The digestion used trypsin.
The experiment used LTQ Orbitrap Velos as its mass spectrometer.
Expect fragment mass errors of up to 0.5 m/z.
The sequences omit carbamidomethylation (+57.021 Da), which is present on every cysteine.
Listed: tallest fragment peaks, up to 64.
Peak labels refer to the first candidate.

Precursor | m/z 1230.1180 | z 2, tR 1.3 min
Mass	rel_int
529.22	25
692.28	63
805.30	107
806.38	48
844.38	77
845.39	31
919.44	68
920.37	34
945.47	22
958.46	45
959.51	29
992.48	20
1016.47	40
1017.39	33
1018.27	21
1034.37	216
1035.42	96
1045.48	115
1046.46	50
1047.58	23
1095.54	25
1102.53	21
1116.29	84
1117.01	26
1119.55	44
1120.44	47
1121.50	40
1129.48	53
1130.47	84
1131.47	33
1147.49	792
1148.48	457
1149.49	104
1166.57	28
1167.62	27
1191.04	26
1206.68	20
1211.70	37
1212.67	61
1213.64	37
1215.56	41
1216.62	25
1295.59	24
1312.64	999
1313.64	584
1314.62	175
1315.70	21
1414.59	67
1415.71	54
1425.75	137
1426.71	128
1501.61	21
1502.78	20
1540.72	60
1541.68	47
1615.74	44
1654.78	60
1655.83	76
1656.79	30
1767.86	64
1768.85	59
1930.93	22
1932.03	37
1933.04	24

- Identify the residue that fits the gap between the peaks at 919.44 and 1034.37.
  Delta = 114.93; match: aspartate (D) (residue mass 115.03).

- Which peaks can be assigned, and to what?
  y8 (844.38), y9 (958.46), y10 (1045.48), y12 (1215.56), y13 (1312.64), y14 (1425.75), y15 (1540.72), y16 (1654.78), y17 (1767.86), y18 (1930.93), y20^2 (1116.29), b4 (529.22), b5 (692.28), b6 (805.30), b7 (919.44), b8 (1034.37), b9 (1147.49), b12 (1414.59), b13 (1501.61), b14 (1615.74), y13-NH3 (1295.59), b8-H2O (1016.47), b9-H2O (1129.48), b9-NH3 (1130.47), a9 (1119.55), b6 13C (806.38), y8 13C (845.39), b7 13C (920.37), y9 13C (959.51), b8 13C (1035.42), y10 13C (1046.46), b9-NH3 13C (1131.47), b9 13C (1148.48), y13 13C (1313.64), b12 13C (1415.71), y14 13C (1426.71), b13 13C (1502.78), y15 13C (1541.68), y16 13C (1655.83), y17 13C (1768.85)

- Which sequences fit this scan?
  #1 LDHYYLNDIPGLSNPTSEVLAK: very high, 99%